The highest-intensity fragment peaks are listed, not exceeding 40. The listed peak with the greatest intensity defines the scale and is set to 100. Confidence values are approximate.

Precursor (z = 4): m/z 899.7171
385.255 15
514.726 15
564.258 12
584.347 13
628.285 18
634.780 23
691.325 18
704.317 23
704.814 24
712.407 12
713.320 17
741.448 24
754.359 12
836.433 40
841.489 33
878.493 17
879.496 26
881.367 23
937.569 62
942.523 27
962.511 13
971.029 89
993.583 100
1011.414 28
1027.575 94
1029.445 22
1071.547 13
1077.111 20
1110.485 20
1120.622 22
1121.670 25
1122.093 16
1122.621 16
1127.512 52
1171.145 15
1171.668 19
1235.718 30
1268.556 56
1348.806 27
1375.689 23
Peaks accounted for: y3 at 385.255, y5 at 584.347, y6 at 712.407, y9 at 993.583, y10 at 1121.670, y11 at 1235.718, y12 at 1348.806, y15++ at 841.489, y17++ at 942.523, y18++ at 971.029, y19++ at 1027.575, y20++ at 1077.111, y21++ at 1120.622, y22++ at 1171.145, b8 at 881.367, b9++ at 514.726, b10 at 1127.512, b10++ at 564.258, b11++ at 628.285, y8-NH3 at 879.496, y18-NH3++ at 962.511, b9-NH3 at 1011.414, b10-NH3 at 1110.485, b13-H2O++ at 713.320
Candidate peptides:
- QNHVTADDFVQTSVIGSN[Deamidated]GYILNKPALQAQPLR (0.99)
Modified residues: deamidation on N18; Theoretical neutral mass: 3594.8431 Da; Bonds covered: 17 of 32; Protein: Histone-lysine N-methyltransferase EHMT1 (EHMT1, Q9H9B1); Position in protein: 106-138; Order not fixed by the main ion series: Q1-D8, S17-N18, G19-I21, P25-L27, A29-Q30, P31-R33

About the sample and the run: This one is from Homo sapiens. The digestion used trypsin. Fragmented by HCD.